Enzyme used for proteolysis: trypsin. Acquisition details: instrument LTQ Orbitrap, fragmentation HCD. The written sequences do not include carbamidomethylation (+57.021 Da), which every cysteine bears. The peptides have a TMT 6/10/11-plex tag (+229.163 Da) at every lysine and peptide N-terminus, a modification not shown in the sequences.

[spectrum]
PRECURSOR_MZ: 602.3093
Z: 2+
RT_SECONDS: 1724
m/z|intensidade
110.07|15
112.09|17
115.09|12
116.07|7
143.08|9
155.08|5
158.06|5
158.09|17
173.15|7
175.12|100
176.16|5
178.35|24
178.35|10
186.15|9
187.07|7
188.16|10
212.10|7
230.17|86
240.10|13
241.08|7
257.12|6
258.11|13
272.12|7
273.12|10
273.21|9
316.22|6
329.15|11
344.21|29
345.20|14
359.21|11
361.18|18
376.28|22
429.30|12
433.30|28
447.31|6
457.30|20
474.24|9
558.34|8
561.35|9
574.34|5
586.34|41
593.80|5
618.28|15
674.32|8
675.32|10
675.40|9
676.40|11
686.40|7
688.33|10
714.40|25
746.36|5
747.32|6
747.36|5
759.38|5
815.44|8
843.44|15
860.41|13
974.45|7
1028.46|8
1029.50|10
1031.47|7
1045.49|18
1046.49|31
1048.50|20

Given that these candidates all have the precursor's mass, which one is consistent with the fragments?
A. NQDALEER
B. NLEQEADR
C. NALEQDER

The answer is NLEQEADR, option B. Matched b and y fragment ions: 4 for A, 11 for B and 4 for C.

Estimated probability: 0.99
Peak annotations:
112.09,imm R-NH3
158.09,y1-NH3
175.12,y1
230.17,cleaved tag
273.12,y2-NH3
316.22,a1
329.15,internal QEA
344.21,b1
361.18,y3
429.30,a2
457.30,b2
558.34,a3
586.34,b3
593.80,prec-NH3++
618.28,y5
686.40,a4
714.40,b4
747.32,y6
815.44,a5
843.44,b5
860.41,y7
1029.50,b7